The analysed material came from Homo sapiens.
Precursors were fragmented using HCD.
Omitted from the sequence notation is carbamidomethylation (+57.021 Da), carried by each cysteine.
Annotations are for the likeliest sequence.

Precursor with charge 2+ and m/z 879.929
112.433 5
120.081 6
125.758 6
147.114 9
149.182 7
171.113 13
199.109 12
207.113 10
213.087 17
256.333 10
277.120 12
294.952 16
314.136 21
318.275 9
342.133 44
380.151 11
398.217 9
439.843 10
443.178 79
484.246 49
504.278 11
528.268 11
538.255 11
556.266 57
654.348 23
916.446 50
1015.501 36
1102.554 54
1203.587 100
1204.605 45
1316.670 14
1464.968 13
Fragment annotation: y1 147.114; y4 484.246; y6 654.348; y8 916.446; y9 1015.501; y10 1102.554; y11 1203.587; y12 1316.670; b2 199.109; b3 314.136; b4 443.178; b5 556.266; b5-18 538.255; a2 171.113; a5 528.268; PD internal 213.087; PDE internal 342.133; immonium F 120.081
Interpretation: TPDEITSVFDGISYSK
Chance of being right: 0.99
PTMs: none; Explained intensity: 78%; From protein: Glutamyl aminopeptidase (ENPEP, Q07075); Order not fixed by the main ion series: T1-P2, F9-D10, G11-I12, S13-S15